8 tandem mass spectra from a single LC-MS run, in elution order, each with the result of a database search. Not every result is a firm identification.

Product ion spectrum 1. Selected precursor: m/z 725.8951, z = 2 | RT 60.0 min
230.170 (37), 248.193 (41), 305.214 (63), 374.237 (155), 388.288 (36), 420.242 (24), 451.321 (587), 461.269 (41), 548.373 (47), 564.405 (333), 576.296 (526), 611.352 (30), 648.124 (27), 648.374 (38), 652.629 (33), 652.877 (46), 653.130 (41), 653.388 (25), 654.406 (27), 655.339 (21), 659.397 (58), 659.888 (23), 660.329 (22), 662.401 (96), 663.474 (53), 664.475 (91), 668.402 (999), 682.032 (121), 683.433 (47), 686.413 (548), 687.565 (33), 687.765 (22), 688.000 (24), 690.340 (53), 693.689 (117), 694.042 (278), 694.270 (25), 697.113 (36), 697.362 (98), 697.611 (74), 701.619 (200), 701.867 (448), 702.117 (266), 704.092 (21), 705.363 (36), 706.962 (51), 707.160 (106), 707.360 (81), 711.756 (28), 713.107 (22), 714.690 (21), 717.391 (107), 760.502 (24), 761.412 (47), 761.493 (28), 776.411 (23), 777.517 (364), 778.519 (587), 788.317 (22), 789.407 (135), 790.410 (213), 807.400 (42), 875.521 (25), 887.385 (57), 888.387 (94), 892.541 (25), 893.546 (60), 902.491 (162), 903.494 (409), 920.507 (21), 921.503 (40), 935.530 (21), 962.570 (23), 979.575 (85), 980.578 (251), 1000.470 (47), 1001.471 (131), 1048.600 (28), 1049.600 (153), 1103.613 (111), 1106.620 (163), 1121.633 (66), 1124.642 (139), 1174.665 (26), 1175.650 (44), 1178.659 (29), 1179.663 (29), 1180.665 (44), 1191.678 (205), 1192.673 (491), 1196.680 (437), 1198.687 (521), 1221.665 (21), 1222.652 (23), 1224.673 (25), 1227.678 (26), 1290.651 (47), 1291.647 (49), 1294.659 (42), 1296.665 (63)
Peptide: [TMTpro]-S[Phospho]SDNVLK[TMTpro] (almost certain, 98%)
Theoretical neutral mass: 1449.7726 Da
Bonds covered: 6 of 6
Order not shown by the fragments: none
Peaks accounted for:
m/z 305.214: cleaved tag
m/z 451.321: y1
m/z 461.269: b2-H3PO4
m/z 564.405: y2
m/z 576.296: b3-H3PO4
m/z 663.474: y3
m/z 690.340: b4-H3PO4
m/z 777.517: y4
m/z 788.317: b4
m/z 789.407: b5-H3PO4
m/z 875.521: y5-NH3
m/z 887.385: b5
m/z 892.541: y5
m/z 902.491: b6-H3PO4
m/z 979.575: y6
m/z 1000.470: b6

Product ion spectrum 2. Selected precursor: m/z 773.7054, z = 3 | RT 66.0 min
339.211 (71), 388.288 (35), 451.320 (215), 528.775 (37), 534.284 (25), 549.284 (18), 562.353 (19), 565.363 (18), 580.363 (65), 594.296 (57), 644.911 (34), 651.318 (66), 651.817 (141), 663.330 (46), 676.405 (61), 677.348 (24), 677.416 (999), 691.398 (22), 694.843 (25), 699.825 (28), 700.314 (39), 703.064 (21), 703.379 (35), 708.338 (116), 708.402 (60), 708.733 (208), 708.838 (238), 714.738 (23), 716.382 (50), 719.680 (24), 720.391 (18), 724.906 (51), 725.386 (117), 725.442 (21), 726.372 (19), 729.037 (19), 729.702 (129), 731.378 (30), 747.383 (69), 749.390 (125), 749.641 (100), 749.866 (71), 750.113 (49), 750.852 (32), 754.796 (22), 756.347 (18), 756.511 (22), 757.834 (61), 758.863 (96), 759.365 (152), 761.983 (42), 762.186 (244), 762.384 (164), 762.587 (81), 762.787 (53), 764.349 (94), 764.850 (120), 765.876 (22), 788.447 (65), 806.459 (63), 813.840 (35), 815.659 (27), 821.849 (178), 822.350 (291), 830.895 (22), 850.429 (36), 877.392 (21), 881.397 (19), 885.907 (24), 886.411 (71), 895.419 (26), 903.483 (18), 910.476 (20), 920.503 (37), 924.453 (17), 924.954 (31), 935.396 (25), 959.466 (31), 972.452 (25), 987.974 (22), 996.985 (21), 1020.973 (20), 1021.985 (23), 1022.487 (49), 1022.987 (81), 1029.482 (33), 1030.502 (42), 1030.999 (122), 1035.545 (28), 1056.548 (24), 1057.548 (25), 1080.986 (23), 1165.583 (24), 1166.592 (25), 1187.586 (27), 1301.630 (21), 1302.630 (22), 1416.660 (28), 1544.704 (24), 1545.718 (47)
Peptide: [TMTpro]-S[Phospho]RESYFMNNEPEK[TMTpro] (highly likely, 85%); alternatively [TMTpro]-SRES[Phospho]YFMNNEPEK[TMTpro] (less likely, 15%)
Too few site-determining ions to place the modification firmly.
Theoretical neutral mass: 2318.0899 Da
Bonds covered: 7 of 12
Order not shown by the fragments: R2-F6, M7-N8
Peaks accounted for (first sequence):
m/z 339.211: y3^2
m/z 451.320: y1
m/z 528.775: b6-H3PO4^2
m/z 562.353: y2-H2O
m/z 580.363: y2
m/z 594.296: b7-H3PO4^2
m/z 651.318: b8-H3PO4^2
m/z 677.416: y3
m/z 708.338: b9-H3PO4^2
m/z 788.447: y4-H2O
m/z 806.459: y4
m/z 821.849: b10^2
m/z 822.350: b10^2+i
m/z 885.907: b12-H3PO4^2
m/z 903.483: y5-NH3
m/z 920.503: y5
m/z 924.453: y12^2
m/z 924.954: y12^2+i
m/z 1056.548: b6-H3PO4
m/z 1057.548: b6-H3PO4+i
m/z 1165.583: y7
m/z 1166.592: y7+i
m/z 1187.586: b7-H3PO4
m/z 1301.630: b8-H3PO4
m/z 1302.630: b8-H3PO4+i
m/z 1544.704: b10-H3PO4
m/z 1545.718: y10-NH3

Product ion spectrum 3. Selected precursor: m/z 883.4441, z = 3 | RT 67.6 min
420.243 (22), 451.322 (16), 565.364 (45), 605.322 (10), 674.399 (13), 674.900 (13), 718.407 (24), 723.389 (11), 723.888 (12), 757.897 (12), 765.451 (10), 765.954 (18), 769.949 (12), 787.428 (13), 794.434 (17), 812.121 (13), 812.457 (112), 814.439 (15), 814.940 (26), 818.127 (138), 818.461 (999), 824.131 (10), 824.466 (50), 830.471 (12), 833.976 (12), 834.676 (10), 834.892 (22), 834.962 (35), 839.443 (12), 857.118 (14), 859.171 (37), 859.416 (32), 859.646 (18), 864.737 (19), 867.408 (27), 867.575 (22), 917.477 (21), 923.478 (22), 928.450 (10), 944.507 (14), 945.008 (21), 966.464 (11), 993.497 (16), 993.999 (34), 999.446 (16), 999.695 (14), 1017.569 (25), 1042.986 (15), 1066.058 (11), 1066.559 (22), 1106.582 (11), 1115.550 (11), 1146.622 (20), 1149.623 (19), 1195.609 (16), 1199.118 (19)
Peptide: [TMTpro]-DNALS[Phospho]QK[TMTpro]S[Phospho]IENDNK[TMTpro] (highly likely, 90%)
Theoretical neutral mass: 2647.3077 Da
Bonds covered: 8 of 13
Order not shown by the fragments: N2-A3, S5-K7, S8-I9, N11-D12
Peaks accounted for:
m/z 420.243: b1
m/z 451.322: y1
m/z 565.364: y2
m/z 605.322: b3
m/z 674.399: b7-H3PO4^2
m/z 674.900: b7-H3PO4^2+i
m/z 718.407: b4
m/z 723.389: b7^2
m/z 723.888: b7^2+i
m/z 757.897: b8-H3PO4^2
m/z 787.428: b5-H3PO4
m/z 794.434: y4
m/z 814.439: b9-H3PO4^2
m/z 814.940: b9-H3PO4^2+i
m/z 923.478: y5
m/z 993.497: b12-H3PO4^2
m/z 993.999: b12-H3PO4^2+i
m/z 1066.058: y13-H3PO4^2
m/z 1066.559: y13-H3PO4^2+i

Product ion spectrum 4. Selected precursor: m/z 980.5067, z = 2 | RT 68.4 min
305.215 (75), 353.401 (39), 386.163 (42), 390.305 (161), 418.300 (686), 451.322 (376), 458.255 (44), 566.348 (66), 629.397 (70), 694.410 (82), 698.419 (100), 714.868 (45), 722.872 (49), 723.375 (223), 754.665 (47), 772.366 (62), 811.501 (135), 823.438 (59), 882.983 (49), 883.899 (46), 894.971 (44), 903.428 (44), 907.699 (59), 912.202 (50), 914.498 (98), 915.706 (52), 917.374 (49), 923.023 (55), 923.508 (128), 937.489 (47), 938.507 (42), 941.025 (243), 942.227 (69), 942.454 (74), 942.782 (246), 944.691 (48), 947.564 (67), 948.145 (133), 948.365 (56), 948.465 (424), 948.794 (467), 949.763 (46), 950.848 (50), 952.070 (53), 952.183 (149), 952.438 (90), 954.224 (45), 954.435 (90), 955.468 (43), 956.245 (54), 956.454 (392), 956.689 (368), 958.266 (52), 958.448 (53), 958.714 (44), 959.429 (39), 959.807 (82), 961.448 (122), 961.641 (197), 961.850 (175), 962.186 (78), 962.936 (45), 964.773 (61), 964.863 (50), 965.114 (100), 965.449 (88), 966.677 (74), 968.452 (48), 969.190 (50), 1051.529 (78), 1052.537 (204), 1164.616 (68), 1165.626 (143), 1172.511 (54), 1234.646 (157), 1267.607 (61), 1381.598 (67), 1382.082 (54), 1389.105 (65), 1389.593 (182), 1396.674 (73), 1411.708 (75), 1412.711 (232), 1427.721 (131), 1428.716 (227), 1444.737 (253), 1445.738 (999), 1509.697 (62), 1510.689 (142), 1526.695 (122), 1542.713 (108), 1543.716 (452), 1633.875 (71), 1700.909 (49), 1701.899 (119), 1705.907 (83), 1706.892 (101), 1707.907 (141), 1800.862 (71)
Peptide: [TMTpro]-LPNS[Phospho]INNEQDK[TMTpro] (almost certain, 99%)
Theoretical neutral mass: 1958.9960 Da
Bonds covered: 8 of 10
Order not shown by the fragments: P2-N3, N7-E8
Peaks accounted for:
m/z 305.215: cleaved tag
m/z 390.305: a1
m/z 418.300: b1
m/z 451.322: y1
m/z 566.348: y2
m/z 629.397: b3
m/z 694.410: y3
m/z 698.419: b4-H3PO4
m/z 722.872: y10-H3PO4^2
m/z 811.501: b5-H3PO4
m/z 937.489: y5
m/z 1051.529: y6
m/z 1164.616: y7
m/z 1411.708: b10-H3PO4
m/z 1444.737: y10-H3PO4
m/z 1509.697: b10
m/z 1542.713: y10

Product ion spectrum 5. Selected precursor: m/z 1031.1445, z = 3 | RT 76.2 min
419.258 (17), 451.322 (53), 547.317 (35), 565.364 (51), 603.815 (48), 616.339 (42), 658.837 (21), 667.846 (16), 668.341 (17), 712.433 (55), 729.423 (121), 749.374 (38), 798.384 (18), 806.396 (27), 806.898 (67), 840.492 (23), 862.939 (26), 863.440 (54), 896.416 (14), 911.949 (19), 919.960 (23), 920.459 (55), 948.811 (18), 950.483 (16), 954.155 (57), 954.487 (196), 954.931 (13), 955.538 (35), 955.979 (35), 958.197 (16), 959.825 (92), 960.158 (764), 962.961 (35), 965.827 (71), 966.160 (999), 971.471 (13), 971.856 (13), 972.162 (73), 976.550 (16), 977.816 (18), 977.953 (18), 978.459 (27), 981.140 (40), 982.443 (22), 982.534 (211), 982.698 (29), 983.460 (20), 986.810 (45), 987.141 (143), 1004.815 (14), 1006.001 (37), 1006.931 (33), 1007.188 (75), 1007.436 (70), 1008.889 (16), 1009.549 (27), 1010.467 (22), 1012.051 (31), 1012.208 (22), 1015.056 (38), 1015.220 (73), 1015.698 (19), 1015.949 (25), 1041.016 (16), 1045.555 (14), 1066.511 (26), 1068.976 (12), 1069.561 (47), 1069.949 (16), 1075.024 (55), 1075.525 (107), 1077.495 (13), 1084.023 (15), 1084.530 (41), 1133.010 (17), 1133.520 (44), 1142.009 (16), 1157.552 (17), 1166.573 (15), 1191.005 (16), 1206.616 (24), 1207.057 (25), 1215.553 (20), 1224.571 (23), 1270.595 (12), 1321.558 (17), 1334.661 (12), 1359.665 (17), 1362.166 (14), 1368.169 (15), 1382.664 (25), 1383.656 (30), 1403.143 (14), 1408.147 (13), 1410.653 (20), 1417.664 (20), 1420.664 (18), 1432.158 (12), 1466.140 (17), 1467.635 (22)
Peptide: [TMTpro]-NQS[Phospho]IS[Phospho]STANLNYQHDNQFNK[TMTpro] (about even, 50%); alternatively [TMTpro]-NQS[Phospho]ISS[Phospho]TANLNYQHDNQFNK[TMTpro] (about even, 45%)
Too few site-determining ions to place the modification firmly.
Peaks accounted for (first sequence):
m/z 419.258: b1
m/z 451.322: y1
m/z 547.317: b2
m/z 565.364: y2
m/z 603.815: y7^2
m/z 616.339: b3-H3PO4
m/z 658.837: y8-H2O^2
m/z 667.846: y8^2
m/z 712.433: y3
m/z 729.423: b4-H3PO4
m/z 749.374: y9^2
m/z 806.396: y10^2
m/z 840.492: y4
m/z 862.939: y11^2
m/z 863.440: y11^2+i
m/z 896.416: b5-H3PO4
m/z 919.960: y12^2
m/z 983.460: b6-H3PO4
m/z 1006.001: y14^2
m/z 1069.561: y6
m/z 1084.023: y16-H3PO4^2
m/z 1133.010: y16^2
m/z 1133.520: y16^2+i
m/z 1206.616: y7
m/z 1382.664: b10-H3PO4
m/z 1383.656: b10-H3PO4+i

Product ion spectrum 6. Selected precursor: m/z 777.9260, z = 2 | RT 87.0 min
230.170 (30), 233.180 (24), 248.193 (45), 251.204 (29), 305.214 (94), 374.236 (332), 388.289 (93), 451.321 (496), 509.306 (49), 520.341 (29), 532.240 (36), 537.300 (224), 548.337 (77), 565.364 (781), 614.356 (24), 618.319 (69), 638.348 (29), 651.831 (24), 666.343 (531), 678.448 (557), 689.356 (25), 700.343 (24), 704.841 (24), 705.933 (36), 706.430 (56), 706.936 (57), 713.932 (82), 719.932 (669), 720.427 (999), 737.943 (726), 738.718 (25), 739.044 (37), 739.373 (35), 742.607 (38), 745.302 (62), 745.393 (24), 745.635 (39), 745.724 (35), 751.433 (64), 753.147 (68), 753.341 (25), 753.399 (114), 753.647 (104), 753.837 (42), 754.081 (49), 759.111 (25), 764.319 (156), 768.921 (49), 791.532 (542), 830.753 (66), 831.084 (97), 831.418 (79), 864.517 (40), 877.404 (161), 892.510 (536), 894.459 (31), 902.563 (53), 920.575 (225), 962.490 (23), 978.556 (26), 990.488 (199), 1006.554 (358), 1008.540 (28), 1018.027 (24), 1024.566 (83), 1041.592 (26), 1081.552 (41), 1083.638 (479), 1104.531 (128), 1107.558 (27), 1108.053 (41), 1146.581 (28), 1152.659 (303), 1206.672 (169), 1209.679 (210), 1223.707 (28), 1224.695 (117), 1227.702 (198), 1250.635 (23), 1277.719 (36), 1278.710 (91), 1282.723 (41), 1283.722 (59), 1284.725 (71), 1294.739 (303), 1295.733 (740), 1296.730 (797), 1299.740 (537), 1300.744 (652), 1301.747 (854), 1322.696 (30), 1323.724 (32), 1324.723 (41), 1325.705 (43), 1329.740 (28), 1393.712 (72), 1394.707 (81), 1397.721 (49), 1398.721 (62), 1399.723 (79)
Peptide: [TMTpro]-S[Phospho]YELLNK[TMTpro] (almost certain, 99%)
Theoretical neutral mass: 1553.8352 Da
Bonds covered: 6 of 6
Order not shown by the fragments: none
Peaks accounted for:
m/z 305.214: cleaved tag
m/z 451.321: y1
m/z 537.300: b2-H3PO4
m/z 548.337: y2-NH3
m/z 565.364: y2
m/z 666.343: b3-H3PO4
m/z 678.448: y3
m/z 764.319: b3
m/z 768.921: precursor-H2O^2
m/z 791.532: y4
m/z 877.404: b4
m/z 892.510: b5-H3PO4
m/z 902.563: y5-H2O
m/z 920.575: y5
m/z 962.490: a5
m/z 990.488: b5
m/z 1006.554: b6-H3PO4
m/z 1083.638: y6
m/z 1104.531: b6

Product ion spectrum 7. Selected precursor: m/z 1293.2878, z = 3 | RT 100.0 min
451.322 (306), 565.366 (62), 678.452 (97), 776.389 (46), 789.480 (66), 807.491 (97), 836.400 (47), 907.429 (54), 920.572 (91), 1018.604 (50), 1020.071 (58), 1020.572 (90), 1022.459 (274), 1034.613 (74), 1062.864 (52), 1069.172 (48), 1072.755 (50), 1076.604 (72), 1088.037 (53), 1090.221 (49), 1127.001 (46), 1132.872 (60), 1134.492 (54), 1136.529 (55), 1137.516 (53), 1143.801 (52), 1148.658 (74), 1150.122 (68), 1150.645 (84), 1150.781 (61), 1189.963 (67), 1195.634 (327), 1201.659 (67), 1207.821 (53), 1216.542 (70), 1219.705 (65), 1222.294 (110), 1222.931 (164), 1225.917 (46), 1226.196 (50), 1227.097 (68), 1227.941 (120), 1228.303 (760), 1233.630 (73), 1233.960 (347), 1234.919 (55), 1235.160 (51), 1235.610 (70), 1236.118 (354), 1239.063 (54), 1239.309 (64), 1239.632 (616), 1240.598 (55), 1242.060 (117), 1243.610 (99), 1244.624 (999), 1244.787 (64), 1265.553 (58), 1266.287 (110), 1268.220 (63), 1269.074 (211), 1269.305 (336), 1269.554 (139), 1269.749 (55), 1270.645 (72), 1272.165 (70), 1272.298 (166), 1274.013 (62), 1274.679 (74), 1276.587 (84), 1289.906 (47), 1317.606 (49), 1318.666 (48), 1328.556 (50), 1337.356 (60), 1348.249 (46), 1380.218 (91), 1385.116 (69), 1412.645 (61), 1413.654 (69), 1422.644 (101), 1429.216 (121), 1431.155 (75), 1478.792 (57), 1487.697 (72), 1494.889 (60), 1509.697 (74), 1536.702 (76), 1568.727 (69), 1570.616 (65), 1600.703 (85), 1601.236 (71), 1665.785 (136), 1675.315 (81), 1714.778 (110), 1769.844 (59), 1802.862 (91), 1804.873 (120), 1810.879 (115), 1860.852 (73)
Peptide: [TMTpro]-ENNNMDM[Oxidation]S[Phospho]NEFIK[TMTpro]EEEANNIENIK[TMTpro] (almost certain, 99%)
Theoretical neutral mass: 3876.8369 Da
Bonds covered: 16 of 23
Order not shown by the fragments: E1-N2, M7-E10, N22-I23
Peaks accounted for:
m/z 451.322: y1
m/z 678.452: y3
m/z 776.389: b4
m/z 789.480: y4-H2O
m/z 807.491: y4
m/z 907.429: b5
m/z 920.572: y5
m/z 1020.071: y12^2
m/z 1020.572: y12^2+i
m/z 1022.459: b6
m/z 1034.613: y6
m/z 1076.604: y13^2
m/z 1136.529: b13^2
m/z 1148.658: y7
m/z 1150.122: y14^2
m/z 1219.705: y8
m/z 1265.553: b15^2
m/z 1422.644: b18^2
m/z 1600.703: b21^2
m/z 1665.785: y22^2

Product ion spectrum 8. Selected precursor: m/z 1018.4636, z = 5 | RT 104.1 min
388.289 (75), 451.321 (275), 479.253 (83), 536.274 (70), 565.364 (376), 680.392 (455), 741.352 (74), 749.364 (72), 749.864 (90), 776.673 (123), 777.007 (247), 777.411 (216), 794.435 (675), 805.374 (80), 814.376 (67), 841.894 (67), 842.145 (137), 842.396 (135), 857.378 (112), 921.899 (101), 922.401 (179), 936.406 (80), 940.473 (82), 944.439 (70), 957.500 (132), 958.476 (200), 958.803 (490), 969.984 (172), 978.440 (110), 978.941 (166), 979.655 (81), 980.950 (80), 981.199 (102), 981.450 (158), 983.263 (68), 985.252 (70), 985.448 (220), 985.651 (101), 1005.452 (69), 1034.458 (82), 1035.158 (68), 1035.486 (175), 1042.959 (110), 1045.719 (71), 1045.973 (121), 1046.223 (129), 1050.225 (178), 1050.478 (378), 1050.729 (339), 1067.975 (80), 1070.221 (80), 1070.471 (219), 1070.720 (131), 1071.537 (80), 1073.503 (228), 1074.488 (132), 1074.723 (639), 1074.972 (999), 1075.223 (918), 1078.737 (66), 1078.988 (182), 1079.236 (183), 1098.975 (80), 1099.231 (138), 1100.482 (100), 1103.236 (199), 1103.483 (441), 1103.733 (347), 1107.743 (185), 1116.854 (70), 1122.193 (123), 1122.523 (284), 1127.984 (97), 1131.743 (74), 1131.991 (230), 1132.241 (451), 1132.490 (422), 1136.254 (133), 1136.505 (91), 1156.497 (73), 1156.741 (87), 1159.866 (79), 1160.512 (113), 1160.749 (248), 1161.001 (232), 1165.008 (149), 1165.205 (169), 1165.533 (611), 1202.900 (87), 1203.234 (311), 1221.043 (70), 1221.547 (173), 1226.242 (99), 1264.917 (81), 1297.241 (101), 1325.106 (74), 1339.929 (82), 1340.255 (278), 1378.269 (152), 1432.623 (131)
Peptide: [TMTpro]-GHEHLSNM[Oxidation]NEEDEIENEIK[TMTpro]DDNFELS[Phospho]DENYNDNK[TMTpro] (almost certain, 99%)
Theoretical neutral mass: 5087.2710 Da
Bonds covered: 18 of 33
Order not shown by the fragments: G1-D12, N16-E17, S26-E28
Peaks accounted for:
m/z 451.321: y1
m/z 479.253: y5^2
m/z 536.274: y6^2
m/z 565.364: y2
m/z 680.392: y3
m/z 749.364: y10-H3PO4^2
m/z 749.864: y10-H3PO4^2+i
m/z 776.673: b17^3
m/z 777.007: b17^3+i
m/z 777.411: y4-NH3
m/z 794.435: y4
m/z 814.376: b18^3
m/z 857.378: b12^2
m/z 921.899: b13^2
m/z 922.401: b13^2+i
m/z 936.406: y12^2
m/z 940.473: y5-NH3
m/z 944.439: y13-H3PO4^2
m/z 957.500: y5
m/z 958.476: b19^3
m/z 958.803: b19^3+i
m/z 978.440: b14^2
m/z 978.941: b14^2+i
m/z 1034.458: b15-NH3^2
m/z 1035.158: b21^3
m/z 1035.486: b21^3+i
m/z 1042.959: b15^2
m/z 1071.537: y6
m/z 1122.193: b23^3
m/z 1122.523: b23^3+i
m/z 1165.205: b24^3
m/z 1165.533: b24^3+i
m/z 1202.900: b25^3
m/z 1203.234: b25^3+i
m/z 1221.043: b18^2
m/z 1221.547: b18^2+i
m/z 1339.929: b28^3
m/z 1340.255: b28^3+i

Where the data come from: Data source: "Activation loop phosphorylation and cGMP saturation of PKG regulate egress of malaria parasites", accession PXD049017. Species: Plasmodium falciparum 3D7. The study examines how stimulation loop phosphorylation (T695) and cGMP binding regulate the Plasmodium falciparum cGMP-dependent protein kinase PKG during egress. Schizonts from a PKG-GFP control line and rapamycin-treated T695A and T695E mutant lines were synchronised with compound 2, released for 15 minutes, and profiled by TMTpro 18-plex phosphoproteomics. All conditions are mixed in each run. Recorded for this sample: strain: 3D7; material: schizonts; treatment: compound 2 for 2 h then washout for 15 min; extract: phosphopeptides (SMOAC TiO2 and Fe-NTA), high pH reversed-phase fraction; tmt mix: PKG-GFP control, pkg T695A and pkg T695E lines (rapamycin treated), 3 biological x 2 technical replicates; fraction: 4. The protease here was trypsin. For these measurements the instrument was Orbitrap Eclipse and fragmentation was done by CID.